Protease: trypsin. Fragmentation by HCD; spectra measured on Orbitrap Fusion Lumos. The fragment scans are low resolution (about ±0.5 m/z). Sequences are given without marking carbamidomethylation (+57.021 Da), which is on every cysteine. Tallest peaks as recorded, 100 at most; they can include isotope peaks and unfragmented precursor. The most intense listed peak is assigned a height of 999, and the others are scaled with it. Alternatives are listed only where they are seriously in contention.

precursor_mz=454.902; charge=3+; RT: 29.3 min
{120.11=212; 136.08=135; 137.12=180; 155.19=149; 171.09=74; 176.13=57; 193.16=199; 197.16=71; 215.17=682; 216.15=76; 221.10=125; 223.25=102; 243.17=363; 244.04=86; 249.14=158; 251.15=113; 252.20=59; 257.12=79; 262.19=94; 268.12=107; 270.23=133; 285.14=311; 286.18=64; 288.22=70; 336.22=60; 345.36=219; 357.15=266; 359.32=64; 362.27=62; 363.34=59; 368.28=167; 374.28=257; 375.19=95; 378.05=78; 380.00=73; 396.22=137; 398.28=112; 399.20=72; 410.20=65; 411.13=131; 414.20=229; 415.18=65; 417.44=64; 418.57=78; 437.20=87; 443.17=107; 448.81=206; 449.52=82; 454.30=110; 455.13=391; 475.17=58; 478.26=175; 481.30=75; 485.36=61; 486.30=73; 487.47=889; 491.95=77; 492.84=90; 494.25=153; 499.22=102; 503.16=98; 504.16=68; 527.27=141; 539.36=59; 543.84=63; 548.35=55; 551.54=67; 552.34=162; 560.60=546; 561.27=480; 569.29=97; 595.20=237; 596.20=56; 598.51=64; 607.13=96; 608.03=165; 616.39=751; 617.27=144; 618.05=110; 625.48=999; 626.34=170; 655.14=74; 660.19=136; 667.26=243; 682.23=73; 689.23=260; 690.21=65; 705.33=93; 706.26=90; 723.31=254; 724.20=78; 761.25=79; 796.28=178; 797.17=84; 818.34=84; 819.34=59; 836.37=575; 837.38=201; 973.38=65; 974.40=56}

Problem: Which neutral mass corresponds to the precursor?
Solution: The calculation (m/z − 1.00728) × 3 returns 1361.684 Da.

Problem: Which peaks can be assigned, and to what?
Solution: immonium F (120.11); y1-H2O (137.12); y1 (155.19); a2 (215.17); b2 (243.17); y2 (270.23); y3 (357.15); y8++ (487.47); y4 (494.25); a4 (499.22); b4 (527.27); y9++ (560.60); y5 (595.20); y5 13C (596.20); y10-H2O++ (616.39); y10++ (625.48); y6 (723.31); y6 13C (724.20); y7 (836.37); y7 13C (837.38); y8 (973.38)

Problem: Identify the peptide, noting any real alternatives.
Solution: IEFHLQTHSDK[Label:13C(6)15N(2)]
Chance of being right: 99%

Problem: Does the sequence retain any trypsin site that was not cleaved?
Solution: Missed sites: 0.

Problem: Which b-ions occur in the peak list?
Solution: b2 and b4.

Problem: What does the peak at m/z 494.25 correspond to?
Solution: m/z 494.25 is due to y4, that is, the last 4 residues (HSDK), charge 1+.

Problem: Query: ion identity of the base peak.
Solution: The identity of the m/z 625.48 peak is y10++: the last 10 residues (EFHLQTHSDK), charge 2+.